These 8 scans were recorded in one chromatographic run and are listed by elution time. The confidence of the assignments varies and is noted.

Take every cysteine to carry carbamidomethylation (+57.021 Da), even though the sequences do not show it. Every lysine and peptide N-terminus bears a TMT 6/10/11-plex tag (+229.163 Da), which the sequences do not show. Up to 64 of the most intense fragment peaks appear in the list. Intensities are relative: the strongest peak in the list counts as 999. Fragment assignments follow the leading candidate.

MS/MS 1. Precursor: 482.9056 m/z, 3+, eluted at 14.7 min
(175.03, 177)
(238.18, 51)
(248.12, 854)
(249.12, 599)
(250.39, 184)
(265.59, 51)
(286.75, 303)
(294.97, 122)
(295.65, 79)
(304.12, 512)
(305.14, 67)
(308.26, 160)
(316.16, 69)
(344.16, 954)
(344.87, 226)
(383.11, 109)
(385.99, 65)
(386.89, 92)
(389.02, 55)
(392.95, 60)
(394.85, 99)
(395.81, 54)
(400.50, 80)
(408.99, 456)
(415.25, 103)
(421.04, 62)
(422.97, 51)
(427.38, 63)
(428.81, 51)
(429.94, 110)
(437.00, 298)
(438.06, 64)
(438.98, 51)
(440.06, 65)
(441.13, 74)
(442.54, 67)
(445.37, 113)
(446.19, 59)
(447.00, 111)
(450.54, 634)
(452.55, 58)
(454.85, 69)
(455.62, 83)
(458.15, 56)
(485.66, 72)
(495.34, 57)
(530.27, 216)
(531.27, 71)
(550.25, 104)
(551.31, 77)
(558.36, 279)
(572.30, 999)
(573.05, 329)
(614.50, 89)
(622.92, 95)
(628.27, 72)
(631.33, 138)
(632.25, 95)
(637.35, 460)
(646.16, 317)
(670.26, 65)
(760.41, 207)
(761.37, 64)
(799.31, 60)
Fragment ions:
y1 +R: 175.03
y2 +E: 304.12
y4 +PE: 530.27
y4 2+: 265.59
y5 +T: 631.33
y5 2+: 316.16
y6 +E: 760.41
y9 3+ +RDD: 383.11
b3 2+ +ARD: 286.75
b4 2+ +D: 344.16
b5 2+ +E: 408.99
y3-H2O: 415.25
b3 or b8 2+: 572.30
y4 13C: 531.27
y6 13C: 761.37
Candidates, best first:
1. ARDDETPEER (highly likely)
Error: +0.0 ppm
Intensity explained: 38%
Protein match: Zinc finger C2H2 LYAR-type domain-containing protein (PECAL_5P16600, A0A8J2SPE2)
Position in protein: 175-184
Organism: Pelagomonas calceolata

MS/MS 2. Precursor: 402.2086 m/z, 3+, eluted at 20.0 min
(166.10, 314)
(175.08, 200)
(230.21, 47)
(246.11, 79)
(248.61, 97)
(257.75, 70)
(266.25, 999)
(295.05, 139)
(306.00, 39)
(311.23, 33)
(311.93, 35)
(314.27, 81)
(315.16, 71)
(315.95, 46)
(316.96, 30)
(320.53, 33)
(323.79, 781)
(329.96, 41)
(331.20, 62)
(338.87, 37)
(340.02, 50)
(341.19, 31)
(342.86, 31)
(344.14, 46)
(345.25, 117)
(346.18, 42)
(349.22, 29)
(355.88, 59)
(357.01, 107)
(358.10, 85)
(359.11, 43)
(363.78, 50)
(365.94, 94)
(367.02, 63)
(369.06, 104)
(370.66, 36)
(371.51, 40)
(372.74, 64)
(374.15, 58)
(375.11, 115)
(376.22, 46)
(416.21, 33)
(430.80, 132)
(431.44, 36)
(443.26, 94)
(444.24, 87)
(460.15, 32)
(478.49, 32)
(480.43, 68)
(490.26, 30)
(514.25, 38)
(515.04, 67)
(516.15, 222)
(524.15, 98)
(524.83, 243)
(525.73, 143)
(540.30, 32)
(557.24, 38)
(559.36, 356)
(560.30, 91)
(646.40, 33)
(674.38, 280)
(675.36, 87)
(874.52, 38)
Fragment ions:
y1 +R: 175.08
y2 +R: 331.20
y2 2+: 166.10
y4 2+ +AE: 266.25
y5 +D: 646.40
y5 2+: 323.79
y7 2+ +VD: 430.80
b1 +D: 345.25
b3 +VD: 559.36
b4 +D: 674.38
b6 +AE: 874.52
b7 2+ +R: 516.15
y2-NH3: 314.27
y3-NH3: 443.26
b3 13C: 560.30
b4 13C: 675.36
Candidates, best first:
1. DVDDAERR (highly likely)
Error: -0.6 ppm
Intensity explained: 57%
Protein match: Uncharacterized protein (PCAL00307_LOCUS14645, A0A7S3ZZJ5)
Position in protein: 221-228
Organism: Pelagomonas calceolata

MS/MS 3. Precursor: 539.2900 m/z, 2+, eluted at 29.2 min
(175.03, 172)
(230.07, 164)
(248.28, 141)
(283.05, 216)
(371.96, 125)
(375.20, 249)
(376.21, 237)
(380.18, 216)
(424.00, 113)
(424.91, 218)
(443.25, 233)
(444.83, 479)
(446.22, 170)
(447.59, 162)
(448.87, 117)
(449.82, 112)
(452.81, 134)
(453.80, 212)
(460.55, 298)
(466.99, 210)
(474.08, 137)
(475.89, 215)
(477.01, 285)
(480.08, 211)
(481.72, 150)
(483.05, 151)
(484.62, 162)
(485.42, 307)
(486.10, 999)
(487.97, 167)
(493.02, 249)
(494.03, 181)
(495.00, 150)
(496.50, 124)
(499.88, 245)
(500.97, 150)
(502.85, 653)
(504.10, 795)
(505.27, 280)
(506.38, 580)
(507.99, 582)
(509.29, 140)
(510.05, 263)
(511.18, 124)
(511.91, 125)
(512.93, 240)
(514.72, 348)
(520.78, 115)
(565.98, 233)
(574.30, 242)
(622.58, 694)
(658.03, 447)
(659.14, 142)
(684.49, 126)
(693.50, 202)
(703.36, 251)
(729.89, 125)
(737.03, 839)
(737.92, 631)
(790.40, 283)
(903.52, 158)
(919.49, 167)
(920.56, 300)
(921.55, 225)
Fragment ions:
y1 +R: 175.03
y3 +SL: 375.20
y4 +E: 504.10
b3 +SQE: 574.30
b4 +E: 703.36
b5 +S: 790.40
b6 +L: 903.52
y4 13C: 505.27
Candidates, best first:
1. SQEESLR (about even)

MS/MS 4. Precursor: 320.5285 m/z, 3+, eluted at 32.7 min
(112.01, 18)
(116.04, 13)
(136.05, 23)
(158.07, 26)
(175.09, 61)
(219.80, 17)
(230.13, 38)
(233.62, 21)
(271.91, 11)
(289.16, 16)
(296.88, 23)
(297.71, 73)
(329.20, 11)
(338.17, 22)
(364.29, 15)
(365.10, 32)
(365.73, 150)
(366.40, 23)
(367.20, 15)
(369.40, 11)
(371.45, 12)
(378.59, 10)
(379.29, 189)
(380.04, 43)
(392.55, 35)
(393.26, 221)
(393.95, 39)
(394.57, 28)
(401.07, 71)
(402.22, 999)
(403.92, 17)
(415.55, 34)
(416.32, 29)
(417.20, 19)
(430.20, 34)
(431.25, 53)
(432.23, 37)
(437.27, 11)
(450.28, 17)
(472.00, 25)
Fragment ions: no assignments
Candidates, best first: not identified

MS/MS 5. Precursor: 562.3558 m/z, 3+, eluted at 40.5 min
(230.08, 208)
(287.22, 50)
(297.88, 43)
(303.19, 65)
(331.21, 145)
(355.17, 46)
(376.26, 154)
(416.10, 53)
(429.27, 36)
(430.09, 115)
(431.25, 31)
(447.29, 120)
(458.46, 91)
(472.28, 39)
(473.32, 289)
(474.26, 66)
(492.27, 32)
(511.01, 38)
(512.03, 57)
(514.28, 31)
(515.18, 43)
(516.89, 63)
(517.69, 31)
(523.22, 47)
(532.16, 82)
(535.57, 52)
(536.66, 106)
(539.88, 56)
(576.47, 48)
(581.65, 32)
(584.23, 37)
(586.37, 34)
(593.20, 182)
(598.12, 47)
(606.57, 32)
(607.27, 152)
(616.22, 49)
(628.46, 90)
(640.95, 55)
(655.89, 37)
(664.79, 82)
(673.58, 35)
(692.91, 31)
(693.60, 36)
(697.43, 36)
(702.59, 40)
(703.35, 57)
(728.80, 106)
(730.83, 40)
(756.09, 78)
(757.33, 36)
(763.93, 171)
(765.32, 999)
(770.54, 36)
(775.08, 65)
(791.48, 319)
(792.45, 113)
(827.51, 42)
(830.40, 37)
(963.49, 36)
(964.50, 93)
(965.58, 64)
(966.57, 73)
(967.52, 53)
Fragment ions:
y1 +K: 376.26
y2 +P: 473.32
y3 +L: 586.37
y4 +S: 673.58
y5 +P: 770.54
y6 +G: 827.51
y7 2+ +K: 593.20
y8 2+ +A: 628.46
y9 2+ +E: 692.91
b5 2+: 458.46
b8 2+ +PSL: 607.27
b2 or b4 2+: 430.09
y2 13C: 474.26
Candidates, best first:
1. AEAKGPSLPK (almost certain)
Error: -2.1 ppm
Intensity explained: 23%

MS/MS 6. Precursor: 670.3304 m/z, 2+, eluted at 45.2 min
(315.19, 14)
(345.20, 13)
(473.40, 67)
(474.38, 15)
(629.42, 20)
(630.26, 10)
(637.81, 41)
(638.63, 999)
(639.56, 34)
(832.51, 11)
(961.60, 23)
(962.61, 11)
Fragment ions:
b1 +D: 345.20
b6: 832.51
b7 +E: 961.60
b7 13C: 962.61
Candidates, best first:
1. DLSMGVEGM(+15.99)R (more likely than not)
2. DLSM(+15.99)GVEGMR (less likely)

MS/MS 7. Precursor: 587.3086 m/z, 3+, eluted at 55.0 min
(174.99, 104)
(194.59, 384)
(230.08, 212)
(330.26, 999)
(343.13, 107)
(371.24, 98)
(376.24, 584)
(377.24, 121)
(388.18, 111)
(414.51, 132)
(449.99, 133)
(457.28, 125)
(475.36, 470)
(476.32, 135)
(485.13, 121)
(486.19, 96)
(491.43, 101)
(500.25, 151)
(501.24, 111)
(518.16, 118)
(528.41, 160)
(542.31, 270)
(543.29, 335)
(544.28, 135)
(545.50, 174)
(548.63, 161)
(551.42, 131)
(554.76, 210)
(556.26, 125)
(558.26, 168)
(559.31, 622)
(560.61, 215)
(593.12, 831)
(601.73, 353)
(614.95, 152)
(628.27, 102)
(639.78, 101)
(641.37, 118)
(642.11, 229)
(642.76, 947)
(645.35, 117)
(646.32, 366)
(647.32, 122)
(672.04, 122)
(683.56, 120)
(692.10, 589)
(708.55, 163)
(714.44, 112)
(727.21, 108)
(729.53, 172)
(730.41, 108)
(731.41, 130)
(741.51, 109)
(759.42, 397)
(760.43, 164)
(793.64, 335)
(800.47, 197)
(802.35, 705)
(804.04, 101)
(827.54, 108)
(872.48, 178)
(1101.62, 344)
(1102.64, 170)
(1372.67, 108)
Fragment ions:
y1 +R: 174.99
y3 2+ +GR: 194.59
y6 2+ +VGD: 330.26
y10 2+: 558.26
y11 2+ +S: 601.73
y13 2+ +VD: 708.55
b3 +DVD: 559.31
b4 +S: 646.32
b5 +I: 759.42
b6 +L: 872.48
b8 +ND: 1101.62
b8 2+: 551.42
b11 +VGD: 1372.67
b13 2+ +GR: 793.64
y3-NH3: 371.24
y5-NH3: 543.29
y6-H2O: 641.37
b4-H2O: 628.27
a5: 731.41
y3 or y7 2+: 388.18
y5-NH3 13C: 544.28
b4 13C: 647.32
b5 13C: 760.43
b8 13C: 1102.64
Candidates, best first:
1. DVDSILNDVGDGRR (almost certain)
Error: -1.3 ppm
Intensity explained: 41%
Protein match: EF-hand domain-containing protein (PCAL00307_LOCUS4223, A0A7S4E4C7)
Position in protein: 581-594
Organism: Pelagomonas calceolata

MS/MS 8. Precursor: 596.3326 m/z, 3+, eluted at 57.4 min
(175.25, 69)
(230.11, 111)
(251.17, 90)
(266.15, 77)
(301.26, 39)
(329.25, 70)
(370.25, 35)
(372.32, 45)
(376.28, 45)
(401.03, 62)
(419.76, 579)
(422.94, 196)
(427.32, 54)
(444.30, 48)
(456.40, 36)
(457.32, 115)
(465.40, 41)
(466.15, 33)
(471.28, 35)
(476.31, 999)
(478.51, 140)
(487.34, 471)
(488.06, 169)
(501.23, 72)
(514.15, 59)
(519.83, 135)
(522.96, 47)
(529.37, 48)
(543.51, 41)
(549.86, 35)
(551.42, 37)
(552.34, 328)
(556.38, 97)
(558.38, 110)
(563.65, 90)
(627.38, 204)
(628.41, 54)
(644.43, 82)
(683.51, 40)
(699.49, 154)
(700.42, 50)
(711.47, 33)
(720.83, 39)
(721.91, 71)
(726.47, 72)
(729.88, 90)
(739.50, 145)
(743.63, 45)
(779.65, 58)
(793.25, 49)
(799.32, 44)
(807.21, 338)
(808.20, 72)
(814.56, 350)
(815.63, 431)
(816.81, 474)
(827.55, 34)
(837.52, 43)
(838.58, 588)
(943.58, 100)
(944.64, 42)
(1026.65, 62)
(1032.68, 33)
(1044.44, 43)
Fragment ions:
y1 +R: 175.25
y5: 644.43
y6 +V: 743.63
y6 2+: 372.32
y7 2+ +T: 422.94
y8 2+ +E: 487.34
y12 2+: 729.88
b1 +V: 329.25
b2 +Q: 457.32
b4 +EL: 699.49
b5 +D: 814.56
b6 +E: 943.58
b7 2+ +T: 522.96
b12 2+: 807.21
y3-NH3: 427.32
y4-NH3: 556.38
y5-NH3: 627.38
y6-NH3: 726.47
y7-NH3: 827.55
y8-H2O 2+: 478.51
b8-H2O 2+: 563.65
a1: 301.26
a3: 558.38
y5-NH3 13C: 628.41
b4 13C: 700.42
b6 13C: 944.64
Candidates, best first:
1. VQELDETVAELRR (almost certain)
Error: -1.6 ppm
Intensity explained: 37%

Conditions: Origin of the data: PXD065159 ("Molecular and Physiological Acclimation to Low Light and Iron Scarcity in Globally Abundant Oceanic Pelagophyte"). Sample from Pelagomonas calceolata. The study examines how the marine pelagophyte Pelagomonas calceolata acclimates to combined iron and light limitation. Cultures grown at high or low light and iron replete, deplete, or iron-resupplied were sampled at day and night for TMT-labelled proteomics, pooled into five TMT 10-plex sets with internal reference channels and fractionated by high-pH chromatography. Sample details: strain: CCMP1756; material: cells; medium: Aquil synthetic seawater; mixed conditions: iron replete, deplete and resupply at high and low light, day and night, plus pooled reference; fraction: 4. Peptides were generated by digestion with trypsin. Instrument = LTQ Orbitrap Velos; fragmentation = CID. The fragment scans are low resolution (about ±0.5 m/z).